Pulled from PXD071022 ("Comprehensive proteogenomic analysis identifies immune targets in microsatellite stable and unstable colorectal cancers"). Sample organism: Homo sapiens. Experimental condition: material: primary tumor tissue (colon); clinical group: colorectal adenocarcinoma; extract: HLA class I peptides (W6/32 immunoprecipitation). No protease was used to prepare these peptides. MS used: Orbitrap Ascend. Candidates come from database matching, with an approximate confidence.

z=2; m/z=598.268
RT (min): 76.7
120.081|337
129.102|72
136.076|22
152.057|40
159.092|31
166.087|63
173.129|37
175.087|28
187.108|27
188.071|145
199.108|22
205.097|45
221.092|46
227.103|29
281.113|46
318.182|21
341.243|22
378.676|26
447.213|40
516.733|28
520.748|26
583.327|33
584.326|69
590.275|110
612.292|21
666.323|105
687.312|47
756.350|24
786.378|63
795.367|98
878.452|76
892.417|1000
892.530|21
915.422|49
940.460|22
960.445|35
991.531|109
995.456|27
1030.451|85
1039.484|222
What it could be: {"KEWQDVEDF": "high"}
Mods: none; Formula: C54H74N12O19; Theoretical neutral mass: 1194.5193 Da; Backbone bonds with an ion: 4 of 8; Neutral mass: 1194.521 Da
Ion assignments: imm(F) = 120.081, b8 = 1030.451, y1 = 166.087, b6 = 786.378, b7 = 915.422, b5 = 687.312, y2 = 281.113, imm(W) = 159.092
Likely co-fragmented peptide: GVFPENFTER, 2+, precursor 598.29. Ions: y5 = 666.323, y6 = 795.367, b8 = 892.417, y8 = 1039.484